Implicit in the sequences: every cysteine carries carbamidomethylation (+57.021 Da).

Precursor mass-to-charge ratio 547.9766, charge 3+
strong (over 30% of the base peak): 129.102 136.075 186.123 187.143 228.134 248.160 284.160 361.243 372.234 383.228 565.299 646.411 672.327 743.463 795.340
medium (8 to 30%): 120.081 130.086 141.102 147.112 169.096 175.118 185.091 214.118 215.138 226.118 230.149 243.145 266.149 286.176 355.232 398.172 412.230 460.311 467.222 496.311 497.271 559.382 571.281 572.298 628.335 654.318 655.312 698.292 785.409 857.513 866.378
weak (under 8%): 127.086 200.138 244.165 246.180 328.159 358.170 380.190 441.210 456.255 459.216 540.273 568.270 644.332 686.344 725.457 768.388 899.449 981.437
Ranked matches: {"NVNKDTINPSVVITK": "very high"}
PTMs: none
Chemical formula: C71H124N20O24
Calculated monoisotopic mass: 1640.9097 Da
Intensity explained: 67%
Cleavages seen: 13 of 14
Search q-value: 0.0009
Species: Mytilus edulis
Precursor neutral mass: 1640.908 Da
Matched peaks: y(1)-H2O = 129.102, y(1)-NH3 = 130.086, y(1) = 147.112, int(PS) = 185.091, a(2) = 186.123, int(TI-CO) = 187.143, int(IN-CO) = 200.138, b(2) = 214.118, int(TI) = 215.138, int(IN) = 228.134, y(2)-H2O = 230.149, int(NK) = 243.145, y(2) = 248.160, int(PSV-H2O) = 266.149, int(PSV) = 284.160, int(SVV) = 286.176, b(3) = 328.159, int(NKD) = 358.170, y(3) = 361.243, y(7)++ = 372.234, int(PSVV) = 383.228, b(4) = 456.255, int(NKDT) = 459.216, y(4) = 460.311, int(PSVVI) = 496.311, y(5) = 559.382, b(5) = 571.281, a(6) = 644.332, y(6) = 646.411, b(6)-H2O = 654.318, b(6) = 672.327, y(7)-H2O = 725.457, y(7) = 743.463, b(7)-NH3 = 768.388, b(7) = 785.409, y(8) = 857.513, b(8) = 899.449

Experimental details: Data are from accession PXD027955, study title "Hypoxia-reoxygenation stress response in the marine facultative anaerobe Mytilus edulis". Taxonomy: Mytilus edulis. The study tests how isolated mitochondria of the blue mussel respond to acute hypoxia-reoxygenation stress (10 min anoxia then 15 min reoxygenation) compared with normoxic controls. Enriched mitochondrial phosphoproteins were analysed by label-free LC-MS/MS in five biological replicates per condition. For digestion, trypsin was used. Instrument used: Q Exactive.